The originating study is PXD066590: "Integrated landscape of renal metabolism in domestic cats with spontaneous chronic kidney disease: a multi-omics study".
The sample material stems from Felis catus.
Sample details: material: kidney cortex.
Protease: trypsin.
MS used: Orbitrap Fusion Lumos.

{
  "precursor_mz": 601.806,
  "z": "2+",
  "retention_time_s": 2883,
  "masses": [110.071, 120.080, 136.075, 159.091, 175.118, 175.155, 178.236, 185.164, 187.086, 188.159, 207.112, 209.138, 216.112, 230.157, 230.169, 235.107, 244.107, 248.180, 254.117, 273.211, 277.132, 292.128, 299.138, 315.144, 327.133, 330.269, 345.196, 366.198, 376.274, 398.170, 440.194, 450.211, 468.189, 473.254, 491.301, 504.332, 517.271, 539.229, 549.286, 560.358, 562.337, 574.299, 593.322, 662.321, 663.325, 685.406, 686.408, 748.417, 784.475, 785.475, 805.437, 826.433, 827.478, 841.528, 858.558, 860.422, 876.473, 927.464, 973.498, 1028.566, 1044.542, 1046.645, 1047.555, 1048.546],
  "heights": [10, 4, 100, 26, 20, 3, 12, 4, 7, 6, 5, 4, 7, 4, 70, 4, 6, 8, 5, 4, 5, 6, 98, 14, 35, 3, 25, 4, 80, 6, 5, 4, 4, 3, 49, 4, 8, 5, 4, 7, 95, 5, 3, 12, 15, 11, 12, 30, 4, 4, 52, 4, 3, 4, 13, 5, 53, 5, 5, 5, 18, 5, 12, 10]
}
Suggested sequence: YYAGWADK(+229.16), secure, 99%
Mods: a TMT 6/10/11-plex tag on K8 | Formula: C55[13C]4H80N11[15N]O15 | Monoisotopic mass: 1201.5971 Da | Intensity explained: 70% | Bonds covered: 6 of 7 | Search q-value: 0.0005 | Observed mass: 1201.597 Da | Residues the ladder does not order: none
Peak labels:
136.075,Y immonium
299.138,a2
562.337,y3
376.274,y1
230.169,whole tag
876.473,y6
805.437,y5
491.301,y2
327.133,b2
748.417,y4
159.091,W immonium
315.144,AGW internal
216.112,GW-CO internal
398.170,b3
244.107,GW internal
292.128,YAG internal
207.112,YA-CO internal
366.198,y4-NH3^2
235.107,YA internal